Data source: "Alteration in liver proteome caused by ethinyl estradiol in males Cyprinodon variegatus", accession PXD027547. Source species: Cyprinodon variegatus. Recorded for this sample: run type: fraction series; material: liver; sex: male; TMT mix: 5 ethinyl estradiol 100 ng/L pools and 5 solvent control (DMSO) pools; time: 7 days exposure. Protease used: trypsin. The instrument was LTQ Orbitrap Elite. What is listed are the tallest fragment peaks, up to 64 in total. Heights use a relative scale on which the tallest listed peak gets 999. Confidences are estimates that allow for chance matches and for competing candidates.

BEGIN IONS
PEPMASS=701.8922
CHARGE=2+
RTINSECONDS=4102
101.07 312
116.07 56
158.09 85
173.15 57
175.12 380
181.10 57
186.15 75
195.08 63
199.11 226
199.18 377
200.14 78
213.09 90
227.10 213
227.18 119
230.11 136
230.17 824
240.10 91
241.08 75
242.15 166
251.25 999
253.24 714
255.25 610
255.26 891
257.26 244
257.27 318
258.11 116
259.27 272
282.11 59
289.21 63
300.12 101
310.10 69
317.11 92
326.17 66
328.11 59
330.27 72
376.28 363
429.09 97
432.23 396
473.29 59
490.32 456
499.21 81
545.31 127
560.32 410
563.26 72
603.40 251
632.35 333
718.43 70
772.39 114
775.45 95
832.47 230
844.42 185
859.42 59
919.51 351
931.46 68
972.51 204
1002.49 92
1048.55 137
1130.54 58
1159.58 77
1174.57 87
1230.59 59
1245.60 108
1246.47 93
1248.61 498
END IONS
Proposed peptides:
* ILQESGGDINK[+229.1629], 99%
Chemical formula: C57[13C]4H104N15[15N]O21 | Calculated mass: 1401.7666 Da | Backbone bonds with an ion: 9 of 10 | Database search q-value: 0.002 | Precursor neutral mass: 1401.770 Da | Order not shown by the fragments: none
Peak identities:
Q immonium	101.07
a2	199.18
b2	227.18
whole tag	230.17
y1	376.28
y2-NH3	473.29
y2	490.32
y3	603.40
y4	718.43
y5	775.45
y6	832.47
y7	919.51
y8	1048.55
y9-NH3	1159.58